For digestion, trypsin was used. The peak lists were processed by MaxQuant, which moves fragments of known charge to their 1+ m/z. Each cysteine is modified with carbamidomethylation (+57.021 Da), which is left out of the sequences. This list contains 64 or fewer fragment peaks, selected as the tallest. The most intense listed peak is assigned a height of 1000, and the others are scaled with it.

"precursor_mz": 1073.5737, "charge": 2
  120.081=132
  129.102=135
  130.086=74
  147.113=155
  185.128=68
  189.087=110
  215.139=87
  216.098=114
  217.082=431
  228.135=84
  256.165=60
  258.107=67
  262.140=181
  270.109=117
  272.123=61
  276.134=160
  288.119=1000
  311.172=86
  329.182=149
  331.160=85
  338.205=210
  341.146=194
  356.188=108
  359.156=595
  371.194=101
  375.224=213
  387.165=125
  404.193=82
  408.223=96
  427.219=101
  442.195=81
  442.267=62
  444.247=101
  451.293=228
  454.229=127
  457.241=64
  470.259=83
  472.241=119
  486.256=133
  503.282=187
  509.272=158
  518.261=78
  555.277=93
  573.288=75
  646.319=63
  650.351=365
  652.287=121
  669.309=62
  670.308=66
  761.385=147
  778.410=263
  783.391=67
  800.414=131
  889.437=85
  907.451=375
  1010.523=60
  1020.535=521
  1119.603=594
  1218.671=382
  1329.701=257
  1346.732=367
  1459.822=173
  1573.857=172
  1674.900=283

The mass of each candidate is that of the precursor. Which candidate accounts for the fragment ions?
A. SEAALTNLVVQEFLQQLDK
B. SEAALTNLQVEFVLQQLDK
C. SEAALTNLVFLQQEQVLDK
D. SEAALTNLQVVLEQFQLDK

SEAALTNLQVVLEQFQLDK, labeled D. In terms of matched b and y ions, the counts are 15 for A, 16 for B, 13 for C and 20 for D.

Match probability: 99%
Peak assignments:
Imm-F 120.081
y1-H2O 129.102
y1-NH3 130.086
y1 147.113
internal AL 185.128
a2 189.087
internal LT 215.139
internal TN 216.098
b2 217.082
internal NL 228.135
internal AAL 256.165
internal EQ 258.107
y2 262.140
b3-H2O 270.109
internal EAA 272.123
internal QF 276.134
b3 288.119
internal LTN-H2O 311.172
internal LTN 329.182
a4 331.160
b4-H2O 341.146
b4 359.156
internal LEQ 371.194
y3 375.224
internal QFQ 404.193
internal LTNL 442.267
a5 444.247
b5-H2O 454.229
internal TNLQ 457.241
internal VLEQ 470.259
b5 472.241
y4-NH3 486.256
y4 503.282
internal LEQF 518.261
b6-H2O 555.277
b6 573.288
y5 650.351
b7-NH3 670.308
y6-NH3 761.385
y6 778.410
b8-NH3 783.391
b8 800.414
y7-H2O 889.437
y7 907.451
b10-NH3 1010.523
y8 1020.535
y9 1119.603
y10 1218.671
y11-NH3 1329.701
y11 1346.732
y12 1459.822
y13 1573.857
y14 1674.900